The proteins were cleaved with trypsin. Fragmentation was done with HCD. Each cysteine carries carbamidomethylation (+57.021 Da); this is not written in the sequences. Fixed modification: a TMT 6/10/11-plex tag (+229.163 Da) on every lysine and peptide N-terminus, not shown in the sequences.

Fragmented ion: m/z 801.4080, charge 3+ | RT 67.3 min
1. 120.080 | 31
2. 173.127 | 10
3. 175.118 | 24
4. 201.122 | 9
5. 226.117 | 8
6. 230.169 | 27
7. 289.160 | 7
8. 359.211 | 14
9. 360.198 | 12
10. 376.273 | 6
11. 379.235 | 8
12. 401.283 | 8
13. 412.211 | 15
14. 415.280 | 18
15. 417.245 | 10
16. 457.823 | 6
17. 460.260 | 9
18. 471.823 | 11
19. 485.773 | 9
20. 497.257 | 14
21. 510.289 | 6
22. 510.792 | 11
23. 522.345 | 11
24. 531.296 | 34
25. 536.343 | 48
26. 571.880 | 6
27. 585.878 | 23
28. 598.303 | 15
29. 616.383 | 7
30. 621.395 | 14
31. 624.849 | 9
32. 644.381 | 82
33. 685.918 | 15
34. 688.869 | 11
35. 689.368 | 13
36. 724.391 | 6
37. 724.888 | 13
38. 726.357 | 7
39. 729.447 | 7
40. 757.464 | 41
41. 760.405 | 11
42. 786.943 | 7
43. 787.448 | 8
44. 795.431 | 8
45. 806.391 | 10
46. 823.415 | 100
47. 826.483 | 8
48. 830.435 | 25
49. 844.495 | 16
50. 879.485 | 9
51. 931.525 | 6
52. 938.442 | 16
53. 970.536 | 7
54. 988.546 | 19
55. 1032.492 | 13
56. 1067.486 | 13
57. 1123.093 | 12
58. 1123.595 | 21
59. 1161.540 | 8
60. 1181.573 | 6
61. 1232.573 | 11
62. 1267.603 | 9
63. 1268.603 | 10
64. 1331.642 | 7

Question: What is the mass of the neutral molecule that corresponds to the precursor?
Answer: Subtract 1.00728 from the m/z and multiply the result by 3: 2401.202 Da.

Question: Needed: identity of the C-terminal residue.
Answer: Arginine (R)

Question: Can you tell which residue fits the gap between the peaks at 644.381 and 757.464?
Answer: Gap 113.083: leucine or isoleucine (L/I), residue mass 113.084.

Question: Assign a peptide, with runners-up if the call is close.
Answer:
* ETALLSSGFSLEDPQTHANR, probability 0.99

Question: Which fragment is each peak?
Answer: 120.080 -> immonium F | 173.127 -> internal-LS-CO | 175.118 -> y(1) | 201.122 -> internal-LS | 226.117 -> internal-PQ | 230.169 -> whole tag | 289.160 -> y(2) | 359.211 -> b(1) | 360.198 -> y(3) | 412.211 -> y(7)^2 | 460.260 -> b(2) | 497.257 -> y(4) | 531.296 -> b(3) | 598.303 -> y(5) | 616.383 -> a(4) | 644.381 -> b(4) | 726.357 -> y(6) | 757.464 -> b(5) | 806.391 -> y(7)-NH3 | 823.415 -> y(7) | 826.483 -> b(6)-H2O | 844.495 -> b(6) | 931.525 -> b(7) | 938.442 -> y(8) | 970.536 -> b(8)-H2O | 988.546 -> b(8) | 1067.486 -> y(9) | 1267.603 -> y(11) | 1268.603 -> y(11) 13C

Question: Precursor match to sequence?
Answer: The m/z should be 801.4098 in theory, so the error is -2.3 ppm.

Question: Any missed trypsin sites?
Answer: Zero.